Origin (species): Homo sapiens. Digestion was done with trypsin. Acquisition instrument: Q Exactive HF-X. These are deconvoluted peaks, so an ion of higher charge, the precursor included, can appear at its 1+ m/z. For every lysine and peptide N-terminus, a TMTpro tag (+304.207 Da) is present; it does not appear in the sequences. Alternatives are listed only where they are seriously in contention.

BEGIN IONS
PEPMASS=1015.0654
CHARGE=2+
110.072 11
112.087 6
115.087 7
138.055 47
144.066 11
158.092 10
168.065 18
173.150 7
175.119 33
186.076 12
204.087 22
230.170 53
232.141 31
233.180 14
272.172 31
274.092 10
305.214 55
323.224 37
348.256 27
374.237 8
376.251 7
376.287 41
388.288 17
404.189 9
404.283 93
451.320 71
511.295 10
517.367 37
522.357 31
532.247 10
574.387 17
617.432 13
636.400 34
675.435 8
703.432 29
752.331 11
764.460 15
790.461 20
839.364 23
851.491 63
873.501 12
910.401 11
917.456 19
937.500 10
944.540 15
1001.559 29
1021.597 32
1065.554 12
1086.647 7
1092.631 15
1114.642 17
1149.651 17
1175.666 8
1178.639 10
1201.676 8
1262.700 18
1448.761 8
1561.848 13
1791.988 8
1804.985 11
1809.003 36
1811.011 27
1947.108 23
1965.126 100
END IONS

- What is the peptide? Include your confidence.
  VLGESM[Oxidation]AGISQNAK (confidence 0.99)

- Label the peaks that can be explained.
  305.214  cleaved tag
376.287  a1
404.283  b1
451.320  y1
517.367  b2
522.357  y2
574.387  b3
636.400  y3
675.435  a4
703.432  b4
764.460  y4
790.461  b5
851.491  y5
873.501  b6-CH4SO
937.500  b6
944.540  b7-CH4SO
1001.559  b8-CH4SO
1021.597  y7
1065.554  b8
1092.631  y8
1114.642  b9-CH4SO
1175.666  y9-CH4SO
1178.639  b9
1201.676  b10-CH4SO
1262.700  y10-CH4SO
1448.761  y12-CH4SO
1561.848  y13-CH4SO

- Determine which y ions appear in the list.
  y1, y2, y3, y4, y5, y7 and y8.

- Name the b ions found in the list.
  b1, b2, b3, b4, b5, b6, b8 and b9.

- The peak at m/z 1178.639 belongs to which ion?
  The ion at m/z 1178.639 is b9, corresponding to the first 9 residues (VLGESMAGI), charge 1+.